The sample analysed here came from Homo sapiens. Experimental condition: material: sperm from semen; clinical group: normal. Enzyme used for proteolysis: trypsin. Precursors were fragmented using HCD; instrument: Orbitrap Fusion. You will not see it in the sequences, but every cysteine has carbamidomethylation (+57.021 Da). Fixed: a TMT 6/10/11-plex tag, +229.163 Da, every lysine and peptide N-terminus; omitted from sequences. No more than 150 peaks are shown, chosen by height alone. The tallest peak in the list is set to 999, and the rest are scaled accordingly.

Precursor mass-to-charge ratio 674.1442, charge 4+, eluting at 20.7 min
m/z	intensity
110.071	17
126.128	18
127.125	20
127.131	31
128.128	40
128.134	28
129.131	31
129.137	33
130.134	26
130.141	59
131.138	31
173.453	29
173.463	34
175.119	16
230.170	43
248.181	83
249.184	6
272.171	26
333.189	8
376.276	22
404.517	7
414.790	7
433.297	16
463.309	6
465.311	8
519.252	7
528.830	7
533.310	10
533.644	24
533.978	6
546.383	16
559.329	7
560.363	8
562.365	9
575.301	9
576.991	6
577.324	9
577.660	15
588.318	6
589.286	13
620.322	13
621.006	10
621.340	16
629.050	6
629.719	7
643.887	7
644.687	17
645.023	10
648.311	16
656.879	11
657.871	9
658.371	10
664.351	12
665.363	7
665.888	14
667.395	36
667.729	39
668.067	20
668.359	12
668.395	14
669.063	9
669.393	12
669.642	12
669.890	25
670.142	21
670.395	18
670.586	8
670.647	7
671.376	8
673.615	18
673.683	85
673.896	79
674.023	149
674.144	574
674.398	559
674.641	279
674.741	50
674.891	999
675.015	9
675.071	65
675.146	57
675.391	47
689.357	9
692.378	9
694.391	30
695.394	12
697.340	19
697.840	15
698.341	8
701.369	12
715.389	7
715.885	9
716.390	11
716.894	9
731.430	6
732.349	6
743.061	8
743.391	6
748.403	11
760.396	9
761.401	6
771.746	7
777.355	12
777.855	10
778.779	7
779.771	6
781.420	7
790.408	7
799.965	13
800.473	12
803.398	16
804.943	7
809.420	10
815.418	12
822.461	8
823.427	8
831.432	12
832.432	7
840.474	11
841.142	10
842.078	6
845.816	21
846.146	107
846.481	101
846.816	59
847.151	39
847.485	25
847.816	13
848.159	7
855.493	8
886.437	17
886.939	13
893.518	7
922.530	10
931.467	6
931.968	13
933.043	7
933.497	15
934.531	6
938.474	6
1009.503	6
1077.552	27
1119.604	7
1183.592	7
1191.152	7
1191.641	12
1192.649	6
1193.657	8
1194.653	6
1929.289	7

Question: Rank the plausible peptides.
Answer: KLQEQLEKAEDGSSSK
Assignment confidence: 0.99

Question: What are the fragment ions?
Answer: y1 = 376.276; y2 = 463.309; y5 = 694.391; y6 = 809.420; y7 = 938.474; y8 = 1009.503; y10++ = 748.403; y11++ = 804.943; y13++ = 933.497; y14+++ = 665.363; b3++ = 414.790; b8+++ = 562.365; b10+++ = 629.050; b11+++ = 667.395; y3-NH3 = 533.310; precursor-H2O++++ = 669.642; precursor-NH3++++ = 669.890; precursor++++ = 674.144; intact tag = 230.170; reporter = 126.128; reporter = 127.125; reporter = 127.131; reporter = 128.128; reporter = 128.134; reporter = 129.131; reporter = 129.137; reporter = 130.134; reporter = 130.141; reporter = 131.138; b11+++ iso1 = 667.729; b11+++ iso2 = 668.067; precursor-NH3++++ iso1 = 670.142; precursor-NH3++++ iso2 = 670.395; precursor-NH3++++ iso3 = 670.647; precursor++++ iso1 = 674.398; y5 iso1 = 695.394

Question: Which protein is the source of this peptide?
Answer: Ribosome-binding protein 1 (RRBP1, Q9P2E9), residues 1390 to 1405.

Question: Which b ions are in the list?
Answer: b3, b8, b10 and b11.